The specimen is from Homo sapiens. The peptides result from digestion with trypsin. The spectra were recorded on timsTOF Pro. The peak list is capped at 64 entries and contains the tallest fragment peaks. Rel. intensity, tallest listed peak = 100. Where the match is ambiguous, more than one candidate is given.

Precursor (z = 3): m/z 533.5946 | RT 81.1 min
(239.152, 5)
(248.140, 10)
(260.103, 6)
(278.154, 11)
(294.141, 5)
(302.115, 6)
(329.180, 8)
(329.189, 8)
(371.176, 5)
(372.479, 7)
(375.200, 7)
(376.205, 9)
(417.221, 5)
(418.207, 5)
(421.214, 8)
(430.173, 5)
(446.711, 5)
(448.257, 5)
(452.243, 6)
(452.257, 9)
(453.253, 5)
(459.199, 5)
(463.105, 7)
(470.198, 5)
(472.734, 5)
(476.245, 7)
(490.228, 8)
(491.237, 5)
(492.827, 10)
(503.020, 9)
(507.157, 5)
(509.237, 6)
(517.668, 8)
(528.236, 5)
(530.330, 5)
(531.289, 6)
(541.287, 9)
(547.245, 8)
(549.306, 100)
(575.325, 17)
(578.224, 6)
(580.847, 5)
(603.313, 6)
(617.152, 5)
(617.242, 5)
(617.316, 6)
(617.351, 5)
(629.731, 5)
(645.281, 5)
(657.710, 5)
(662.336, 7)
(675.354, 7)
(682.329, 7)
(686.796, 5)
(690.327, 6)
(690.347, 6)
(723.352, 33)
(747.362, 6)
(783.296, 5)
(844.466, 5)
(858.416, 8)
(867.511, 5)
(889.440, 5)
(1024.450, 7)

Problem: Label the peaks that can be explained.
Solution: 549.306 [y5] | 723.352 [y6] | 575.325 [b5] | 452.257 [y4] | 329.180 [b3] | 490.228 [internal QFVD] | 858.416 [b7-H2O] | 476.245 [b4] | 1024.450 [y8] | 690.347 [b6] | 747.362 [y12-H2O++] | 531.289 [y5-H2O] | 446.711 [y7-NH3++] | 448.257 [a4]

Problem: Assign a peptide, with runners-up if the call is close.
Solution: SIQFVDWC[Propionamide]PTGFK (99%)

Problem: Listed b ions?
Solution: b3, b4, b5 and b6.

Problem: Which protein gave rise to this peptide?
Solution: Tubulin alpha-1B chain (TUBA1B, P68363), residues 340 to 352 (other genes whose proteins hold it: 1).

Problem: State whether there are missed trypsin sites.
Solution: No missed cleavages.